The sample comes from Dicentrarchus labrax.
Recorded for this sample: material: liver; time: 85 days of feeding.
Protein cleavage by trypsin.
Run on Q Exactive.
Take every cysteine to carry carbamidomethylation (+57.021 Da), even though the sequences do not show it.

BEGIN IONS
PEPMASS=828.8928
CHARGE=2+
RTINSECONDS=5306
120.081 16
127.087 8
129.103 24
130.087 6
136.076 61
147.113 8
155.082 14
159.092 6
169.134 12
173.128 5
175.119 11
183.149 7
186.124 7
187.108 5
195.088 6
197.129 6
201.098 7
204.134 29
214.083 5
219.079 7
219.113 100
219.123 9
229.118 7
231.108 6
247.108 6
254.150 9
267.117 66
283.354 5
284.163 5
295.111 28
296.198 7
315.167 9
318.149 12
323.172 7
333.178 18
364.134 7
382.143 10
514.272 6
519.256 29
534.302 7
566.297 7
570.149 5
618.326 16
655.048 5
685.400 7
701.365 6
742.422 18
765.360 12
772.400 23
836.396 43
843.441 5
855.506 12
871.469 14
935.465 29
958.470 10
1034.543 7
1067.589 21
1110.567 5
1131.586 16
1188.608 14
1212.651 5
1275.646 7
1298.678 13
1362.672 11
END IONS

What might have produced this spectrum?
1) YMSSGPVVAM(+15.99)VWEGK [secure, 99%]

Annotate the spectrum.
internal-GP-CO: 127.087
y1-H2O: 129.103
y1-NH3: 130.087
imm(Y): 136.076
y1: 147.113
internal-GP: 155.082
imm(W): 159.092
internal-PV-CO: 169.134
y2-H2O: 186.124
y2-NH3: 187.108
internal-PV: 197.129
y2: 204.134
internal-MS: 219.079
internal-GPV: 254.150
a2: 267.117
b2: 295.111
internal-PVV: 296.198
y3-H2O: 315.167
internal-VAM(+15.99): 318.149
y3: 333.178
b3-H2O: 364.134
b3: 382.143
internal-PVVAM(+15.99): 514.272
y4: 519.256
y10-CH4SO²⁺: 534.302
y10²⁺: 566.297
y5: 618.326
y6-CH4SO: 701.365
y6: 765.360
y7-CH4SO: 772.400
y7: 836.396
y8-CH4SO: 871.469
y8: 935.465
y9: 1034.543
y10-CH4SO: 1067.589
y10: 1131.586
y11: 1188.608
y12: 1275.646
y13-CH4SO: 1298.678
y13: 1362.672